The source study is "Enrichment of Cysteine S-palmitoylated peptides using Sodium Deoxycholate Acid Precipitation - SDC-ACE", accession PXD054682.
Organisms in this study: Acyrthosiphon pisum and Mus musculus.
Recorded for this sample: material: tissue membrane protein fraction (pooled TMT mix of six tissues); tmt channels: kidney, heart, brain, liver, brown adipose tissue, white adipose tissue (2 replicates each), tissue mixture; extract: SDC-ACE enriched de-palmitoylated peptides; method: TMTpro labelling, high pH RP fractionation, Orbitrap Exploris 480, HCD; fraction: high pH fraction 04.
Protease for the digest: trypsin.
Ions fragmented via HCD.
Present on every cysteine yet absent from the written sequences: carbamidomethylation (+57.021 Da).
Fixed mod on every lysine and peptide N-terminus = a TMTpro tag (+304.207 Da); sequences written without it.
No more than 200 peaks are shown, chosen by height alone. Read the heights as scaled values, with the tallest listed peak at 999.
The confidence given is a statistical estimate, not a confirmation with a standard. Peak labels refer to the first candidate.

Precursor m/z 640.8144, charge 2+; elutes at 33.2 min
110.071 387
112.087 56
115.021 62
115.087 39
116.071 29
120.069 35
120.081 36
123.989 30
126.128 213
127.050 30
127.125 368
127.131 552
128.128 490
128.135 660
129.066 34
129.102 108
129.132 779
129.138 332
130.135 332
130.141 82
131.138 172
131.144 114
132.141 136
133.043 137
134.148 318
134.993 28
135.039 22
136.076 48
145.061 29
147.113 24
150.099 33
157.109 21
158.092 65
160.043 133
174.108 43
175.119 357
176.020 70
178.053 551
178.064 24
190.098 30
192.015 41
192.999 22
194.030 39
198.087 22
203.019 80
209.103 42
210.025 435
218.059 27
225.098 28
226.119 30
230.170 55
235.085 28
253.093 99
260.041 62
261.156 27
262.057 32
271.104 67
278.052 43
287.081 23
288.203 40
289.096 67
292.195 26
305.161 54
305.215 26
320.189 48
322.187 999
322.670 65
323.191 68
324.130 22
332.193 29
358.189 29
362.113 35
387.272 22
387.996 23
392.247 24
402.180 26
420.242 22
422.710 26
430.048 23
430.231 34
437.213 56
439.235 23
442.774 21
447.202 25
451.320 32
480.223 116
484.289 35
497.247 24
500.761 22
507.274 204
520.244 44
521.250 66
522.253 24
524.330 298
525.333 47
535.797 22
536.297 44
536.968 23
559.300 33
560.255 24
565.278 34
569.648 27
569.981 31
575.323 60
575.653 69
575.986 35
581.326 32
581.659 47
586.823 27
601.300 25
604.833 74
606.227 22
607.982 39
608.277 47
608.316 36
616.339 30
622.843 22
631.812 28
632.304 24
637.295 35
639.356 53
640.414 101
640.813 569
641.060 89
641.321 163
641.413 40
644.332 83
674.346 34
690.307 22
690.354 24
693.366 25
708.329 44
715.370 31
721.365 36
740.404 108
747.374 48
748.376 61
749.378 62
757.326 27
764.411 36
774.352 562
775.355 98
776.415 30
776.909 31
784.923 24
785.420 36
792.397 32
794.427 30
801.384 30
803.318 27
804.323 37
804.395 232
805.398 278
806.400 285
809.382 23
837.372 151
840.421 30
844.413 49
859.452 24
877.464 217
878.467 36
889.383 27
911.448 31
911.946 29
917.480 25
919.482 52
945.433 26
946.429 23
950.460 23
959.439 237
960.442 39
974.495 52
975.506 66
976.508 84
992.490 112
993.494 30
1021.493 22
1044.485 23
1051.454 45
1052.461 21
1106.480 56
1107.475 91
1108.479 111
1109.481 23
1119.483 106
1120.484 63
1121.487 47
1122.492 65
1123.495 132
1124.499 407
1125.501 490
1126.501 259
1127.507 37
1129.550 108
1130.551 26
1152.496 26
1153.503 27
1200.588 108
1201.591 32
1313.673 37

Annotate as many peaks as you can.
y2	322.19
reporter	129.13
reporter	128.14
precursor^2	640.81
y6	774.35
reporter	127.13
reporter	128.13
immonium H	110.07
reporter	127.13
y1	175.12
reporter	130.14
reporter	129.14
reporter	134.15
b6	959.44
reporter	126.13
b2	507.27
reporter	131.14
precursor^2 iso1	641.32
reporter	132.14
b6^2	480.22
reporter	131.14
y6 iso1	775.36
b3	644.33
reporter	130.14
y2 iso1	323.19
y1-NH3	158.09
y3	437.21
immonium R-NH3	112.09
y2-NH3	305.16
b5	844.41
b6 iso1	960.44
immonium F	120.08
y5	637.30
b4	715.37
a3	616.34
b4^2	358.19
precursor-H2O^2	631.81
y7	889.38
y6-NH3	757.33
intact tag	305.22
b5^2	422.71
b1	392.25
precursor-NH3^2	632.30
int(DHA)	324.13
y1-H2O	157.11

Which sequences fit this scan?
* SDHAEDFR	secure, 98%

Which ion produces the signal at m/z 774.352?
Ion y6 is the peak at m/z 774.352: the last 6 residues (HAEDFR), charge 1+.

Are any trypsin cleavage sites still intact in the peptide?
No site was missed.

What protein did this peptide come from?
Peroxiredoxin-2 (Prdx2, Q61171, Mus musculus), residues 59 to 66.